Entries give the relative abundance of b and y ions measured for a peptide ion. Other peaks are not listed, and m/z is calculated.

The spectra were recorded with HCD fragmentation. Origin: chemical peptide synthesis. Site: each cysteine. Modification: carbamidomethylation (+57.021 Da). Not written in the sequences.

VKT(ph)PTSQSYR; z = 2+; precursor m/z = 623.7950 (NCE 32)
175.119,5% <y1>; 228.171,41% <b2>; 409.185,7% <b3>; 419.706,6% <y7(2+)>; 425.214,3% <y3>; 574.261,10% <y9(2+)>
640.305,4% <y5>; 741.353,6% <y6>; 838.405,100% <y7>; 1019.419,5% <y8>

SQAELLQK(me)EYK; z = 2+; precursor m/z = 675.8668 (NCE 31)
147.113,16% <y1>; 216.098,100% <b2>; 287.135,31% <b3>; 310.176,39% <y2>; 416.178,23% <b4>; 468.282,5% <y7(2+)>
529.262,14% <b5>; 532.803,4% <y8(2+)>; 568.322,30% <y9(2+)>; 581.329,22% <y4>; 632.351,7% <y10(2+)>; 642.346,19% <b6>
709.388,31% <y5>; 822.472,56% <y6>; 935.556,54% <y7>; 1041.557,45% <b9>; 1064.599,40% <y8>; 1135.636,100% <y9>
1204.621,13% <b10>

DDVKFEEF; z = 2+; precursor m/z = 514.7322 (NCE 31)
166.086,100% <y1>; 231.061,28% <b2>; 295.129,4% <y2>; 330.130,7% <b3>; 458.225,4% <b4>; 571.240,2% <y4>
605.293,9% <b5>; 699.335,20% <y5>; 734.336,19% <b6>; 798.403,13% <y6>; 863.378,14% <b7>